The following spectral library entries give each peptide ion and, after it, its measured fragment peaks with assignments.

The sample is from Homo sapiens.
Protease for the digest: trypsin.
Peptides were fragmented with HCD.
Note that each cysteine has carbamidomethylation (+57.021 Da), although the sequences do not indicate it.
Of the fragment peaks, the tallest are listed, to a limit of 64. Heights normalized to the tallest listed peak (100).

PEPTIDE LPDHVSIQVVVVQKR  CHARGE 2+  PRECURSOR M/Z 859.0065
(110.071, 12) [immonium H]
(156.076, 9)
(164.118, 2)
(175.118, 15) [y1]
(178.133, 3)
(209.138, 9) [int. HV-CO]
(230.113, 2)
(237.134, 13) [int. HV]
(253.092, 7) [int. DH]
(255.143, 2)
(286.187, 2) [y2-NH3]
(303.213, 3) [y2]
(326.170, 3) [b3]
(350.146, 12) [int. PDH]
(352.162, 3) [int. DHV]
(380.154, 3)
(409.242, 2)
(419.237, 2)
(421.219, 3)
(431.207, 6)
(431.271, 9) [y3]
(435.231, 3) [a4]
(446.219, 2)
(449.214, 18) [int. PDHV]
(463.229, 17) [b4]
(478.122, 2)
(489.280, 3)
(493.244, 2)
(518.238, 2)
(530.335, 11) [y4]
(534.303, 24) [a5]
(562.297, 22) [b5]
(629.406, 17) [y5]
(631.320, 9) [b6-H2O]
(649.329, 8) [b6]
(688.423, 2)
(696.429, 18) [y12 2+]
(728.472, 18) [y6]
(729.486, 3)
(734.425, 2)
(744.405, 9) [b7-H2O]
(744.953, 2)
(754.445, 3)
(762.419, 6) [b7]
(764.450, 2)
(793.467, 3) [y14-H2O 2+]
(802.465, 11) [y14 2+]
(827.541, 16) [y7]
(849.995, 3) [precursor-H2O 2+]
(850.507, 7)
(890.476, 4) [b8]
(955.601, 45) [y8]
(989.543, 6) [b9]
(1031.780, 2)
(1068.679, 24) [y9]
(1124.186, 2)
(1137.696, 2) [y10-H2O]
(1138.692, 3) [y10-NH3]
(1139.718, 2)
(1155.714, 100) [y10]
(1254.788, 27) [y11]
(1286.739, 3) [b12]
(1391.836, 3) [y12]
(1506.857, 6) [y13]
Conf.: 99%

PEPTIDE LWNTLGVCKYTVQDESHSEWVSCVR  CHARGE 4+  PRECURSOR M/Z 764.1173
(101.072, 14) [immonium Q]
(110.072, 19) [immonium H]
(129.103, 31) [int. GV-CO]
(130.066, 10)
(132.082, 18)
(133.044, 12) [immonium C(cam)]
(136.077, 12) [immonium Y]
(141.103, 100)
(157.098, 15) [int. GV]
(159.093, 36) [immonium W]
(175.120, 18) [y1]
(183.151, 9)
(187.088, 29)
(211.145, 16)
(216.099, 20) [int. NT]
(256.167, 17)
(272.178, 65) [a2]
(289.135, 14) [int. CK]
(300.173, 71) [b2]
(301.130, 9) [int. WN]
(311.173, 12)
(386.206, 9) [int. NTLG]
(391.196, 10)
(414.216, 11) [b3]
(515.264, 13) [b4]
(521.254, 24) [y4]
(561.303, 19)
(580.271, 12) [y9 2+]
(620.323, 20) [y5]
(623.786, 9) [y10 2+]
(676.331, 26)
(680.662, 20)
(691.325, 23)
(697.345, 26)
(745.823, 14) [y12 2+]
(757.339, 10) [y18 3+]
(757.674, 15) [y18 3+ 13C]
(801.340, 14) [y13-NH3 2+]
(806.402, 28) [y6]
(809.372, 43) [y20 3+]
(809.854, 11) [y13 2+]
(846.438, 40)
(847.067, 20) [y21 3+]
(847.407, 51) [y21 3+ 13C]
(859.385, 16) [y14 2+]
(880.748, 25) [y22 3+]
(907.420, 11)
(909.914, 21) [y15 2+]
(912.766, 13)
(913.094, 28)
(915.418, 10)
(918.768, 73) [y23 3+]
(935.445, 21) [y7]
(974.500, 15)
(975.130, 9)
(975.458, 19)
(980.797, 16) [y24 3+]
(991.448, 27) [y16 2+]
(1009.491, 23)
(1020.486, 23)
(1022.480, 35) [y8]
(1055.996, 13)
(1135.519, 15) [y18 2+]
(1213.553, 16) [y20 2+]
Conf.: 99%

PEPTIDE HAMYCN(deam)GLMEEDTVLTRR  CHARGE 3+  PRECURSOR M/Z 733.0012
(101.071, 2)
(104.053, 2) [immonium M]
(110.072, 69) [immonium H]
(120.081, 9)
(129.066, 2)
(129.102, 2)
(136.076, 5) [immonium Y]
(136.087, 3)
(138.066, 4)
(146.093, 2)
(164.082, 3)
(175.119, 11) [y1]
(178.053, 2)
(181.109, 27) [a2]
(209.104, 86) [b2]
(212.103, 2)
(240.098, 5)
(257.125, 2)
(304.297, 2)
(322.133, 17) [b3-H2O]
(340.144, 10) [b3]
(373.237, 25) [y6 2+]
(430.751, 5) [y7 2+]
(475.213, 2) [a4]
(495.273, 5) [y8 2+]
(503.207, 7) [b4]
(526.723, 3)
(528.326, 4) [y4-NH3]
(600.258, 2)
(600.759, 2)
(625.315, 2) [y10 2+]
(663.240, 4) [b5]
(701.395, 2)
(710.368, 76) [y12 2+]
(721.324, 2)
(723.356, 17)
(726.997, 28) [precursor-H2O 3+]
(744.879, 3)
(745.468, 9) [y6]
(758.878, 4) [y13-H2O 2+]
(767.881, 19) [y13 2+]
(778.265, 9) [b6]
(835.287, 3) [b7]
(839.387, 3) [y14-NH3 2+]
(843.469, 2) [y7-NH3]
(847.896, 23) [y14 2+]
(901.493, 2)
(927.506, 3)
(929.428, 41) [y15 2+]
(934.990, 3)
(948.371, 5) [b8]
(972.512, 2) [y8-NH3]
(985.943, 3) [y16-H2O 2+]
(994.949, 100) [y16 2+]
(1011.942, 2) [b17 2+]
(1012.442, 5) [b17 2+ 13C]
(1021.449, 2)
(1030.467, 54) [y17 2+]
(1035.962, 3)
(1051.443, 2)
(1052.442, 5)
(1101.557, 3) [y9-NH3]
(1208.454, 3) [b10]
(1452.523, 5) [b12]
Conf.: 99%